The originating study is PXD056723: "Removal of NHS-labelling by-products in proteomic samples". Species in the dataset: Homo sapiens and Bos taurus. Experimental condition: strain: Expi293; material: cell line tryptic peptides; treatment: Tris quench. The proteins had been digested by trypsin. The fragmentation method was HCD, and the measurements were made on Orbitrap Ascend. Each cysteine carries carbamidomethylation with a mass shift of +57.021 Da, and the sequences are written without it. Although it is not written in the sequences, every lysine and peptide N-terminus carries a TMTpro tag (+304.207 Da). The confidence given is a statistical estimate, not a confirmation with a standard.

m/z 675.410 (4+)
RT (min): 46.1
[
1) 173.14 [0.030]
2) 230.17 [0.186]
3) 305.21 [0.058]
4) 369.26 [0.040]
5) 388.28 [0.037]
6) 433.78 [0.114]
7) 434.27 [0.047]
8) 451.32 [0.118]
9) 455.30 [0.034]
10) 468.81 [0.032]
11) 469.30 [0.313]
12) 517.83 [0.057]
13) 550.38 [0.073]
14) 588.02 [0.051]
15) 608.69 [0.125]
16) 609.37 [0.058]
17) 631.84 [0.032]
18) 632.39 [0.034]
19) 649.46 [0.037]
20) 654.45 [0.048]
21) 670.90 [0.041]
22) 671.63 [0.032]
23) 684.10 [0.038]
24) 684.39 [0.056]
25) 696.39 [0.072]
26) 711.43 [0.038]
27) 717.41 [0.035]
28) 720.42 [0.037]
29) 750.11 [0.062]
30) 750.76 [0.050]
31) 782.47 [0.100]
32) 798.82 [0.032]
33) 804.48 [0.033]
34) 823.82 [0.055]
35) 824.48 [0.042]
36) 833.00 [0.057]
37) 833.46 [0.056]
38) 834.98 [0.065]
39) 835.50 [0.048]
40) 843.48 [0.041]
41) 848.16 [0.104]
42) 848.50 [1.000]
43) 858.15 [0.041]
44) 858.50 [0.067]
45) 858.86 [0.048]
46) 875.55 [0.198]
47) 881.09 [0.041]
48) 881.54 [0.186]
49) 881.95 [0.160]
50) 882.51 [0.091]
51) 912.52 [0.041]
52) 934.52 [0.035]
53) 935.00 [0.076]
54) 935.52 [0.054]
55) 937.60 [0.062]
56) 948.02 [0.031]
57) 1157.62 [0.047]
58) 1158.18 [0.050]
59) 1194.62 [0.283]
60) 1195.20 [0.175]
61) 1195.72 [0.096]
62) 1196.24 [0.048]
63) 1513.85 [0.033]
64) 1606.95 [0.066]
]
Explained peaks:
y1	451.32
y2	550.38
y3	649.46
y5	875.55
y9^2	833.00
y10^3	588.02
b1^2	369.26
b2^2	433.78
b3	937.60
b3^2	469.30
b4^2	517.83
b7^2	696.39
b12^3	750.11
y9-NH3^2	824.48
p-H2O^4	670.90
intact tag	305.21
Suggested sequence: KEAPPMEKPEVVK, near certain, 99%
PTMs: only the fixed ones; Calculated mass: 2697.6245 Da; Matched intensity: 25%; Cleavages seen: 9 of 12; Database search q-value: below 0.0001; From protein: Small ribosomal subunit protein uS19 (RPS15, P62841); Taxon: Homo sapiens; Residues whose order the peaks leave open: P5-E7, P9-E10